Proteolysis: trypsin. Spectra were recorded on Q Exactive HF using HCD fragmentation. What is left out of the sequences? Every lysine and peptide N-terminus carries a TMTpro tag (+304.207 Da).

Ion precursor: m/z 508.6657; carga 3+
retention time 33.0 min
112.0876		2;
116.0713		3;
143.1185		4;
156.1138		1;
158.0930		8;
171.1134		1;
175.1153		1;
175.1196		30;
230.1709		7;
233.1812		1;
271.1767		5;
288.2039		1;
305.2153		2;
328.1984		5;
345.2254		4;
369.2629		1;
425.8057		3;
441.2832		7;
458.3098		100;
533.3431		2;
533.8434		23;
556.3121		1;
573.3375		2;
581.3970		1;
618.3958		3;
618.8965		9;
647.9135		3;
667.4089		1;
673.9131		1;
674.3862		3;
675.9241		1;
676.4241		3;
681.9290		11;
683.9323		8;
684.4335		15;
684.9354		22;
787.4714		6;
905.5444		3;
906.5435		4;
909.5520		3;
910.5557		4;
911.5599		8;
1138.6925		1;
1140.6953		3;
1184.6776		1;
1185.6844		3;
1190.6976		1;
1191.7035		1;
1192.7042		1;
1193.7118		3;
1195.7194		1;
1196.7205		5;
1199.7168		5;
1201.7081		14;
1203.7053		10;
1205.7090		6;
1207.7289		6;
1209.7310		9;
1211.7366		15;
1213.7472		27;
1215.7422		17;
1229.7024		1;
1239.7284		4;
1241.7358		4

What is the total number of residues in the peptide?
The peptide is 8 residues long.

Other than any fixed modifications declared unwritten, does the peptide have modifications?
Negative.

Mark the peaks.
112.09 -> imm. R-NH3 | 143.12 -> internal IG-CO | 158.09 -> y1-NH3 | 171.11 -> internal IG | 175.12 -> y1 | 271.18 -> y2-NH3 | 288.20 -> y2 | 305.22 -> intact tag | 328.20 -> y3-NH3 | 345.23 -> y3 | 369.26 -> b1 2+ | 425.81 -> b2 2+ | 441.28 -> y4-NH3 | 458.31 -> y4 | 533.84 -> b4 2+ | 556.31 -> y5-NH3 | 573.34 -> y5 | 618.90 -> b6 2+ | 674.39 -> y6 | 787.47 -> y7

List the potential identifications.
1) KLTDIGIR [very strong, 99%]